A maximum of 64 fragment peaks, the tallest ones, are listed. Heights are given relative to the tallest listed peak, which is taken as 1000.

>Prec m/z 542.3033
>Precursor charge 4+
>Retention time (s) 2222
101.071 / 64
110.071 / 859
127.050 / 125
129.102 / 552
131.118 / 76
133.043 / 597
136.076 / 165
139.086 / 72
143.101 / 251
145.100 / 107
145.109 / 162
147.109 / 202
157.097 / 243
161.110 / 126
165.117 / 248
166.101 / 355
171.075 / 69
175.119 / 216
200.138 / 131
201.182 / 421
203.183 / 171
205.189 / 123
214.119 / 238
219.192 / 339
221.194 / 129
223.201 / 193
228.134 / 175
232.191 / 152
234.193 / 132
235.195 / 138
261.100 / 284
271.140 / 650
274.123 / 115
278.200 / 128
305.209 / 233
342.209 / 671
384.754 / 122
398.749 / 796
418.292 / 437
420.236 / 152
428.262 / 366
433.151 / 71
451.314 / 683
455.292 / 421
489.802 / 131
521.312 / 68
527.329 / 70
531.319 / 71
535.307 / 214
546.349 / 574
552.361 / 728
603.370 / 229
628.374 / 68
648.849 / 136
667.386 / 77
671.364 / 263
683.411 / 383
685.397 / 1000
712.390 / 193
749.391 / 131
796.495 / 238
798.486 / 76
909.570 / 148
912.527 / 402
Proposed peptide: [iTRAQ8plex]-IQHILC[Carbamidomethyl]TGNLC[Carbamidomethyl]TK[iTRAQ8plex] (prob. 99%)
PTMs: an iTRAQ 8-plex tag on the N-terminus, carbamidomethylation on C6, carbamidomethylation on C11 and an iTRAQ 8-plex tag on K13; Calculated monoisotopic mass: 2165.1910 Da; Mass error: -3.2 ppm; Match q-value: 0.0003; Measured neutral mass: 2165.184 Da; Residues the ladder does not order: T7-N9
Peak identities: 101.071 is Q immonium, 110.071 is H immonium, 133.043 is C(cam) immonium, 305.209 is intact tag, 342.209 is b3^2, 398.749 is b4^2, 418.292 is b1, 451.314 is y1, 455.292 is b5^2, 535.307 is b6^2, 546.349 is b2, 552.361 is y2, 671.364 is b9^2, 683.411 is b3, 712.390 is y3, 796.495 is b4, 909.570 is b5

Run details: Digestion was done with trypsin. Data were collected on Q Exactive.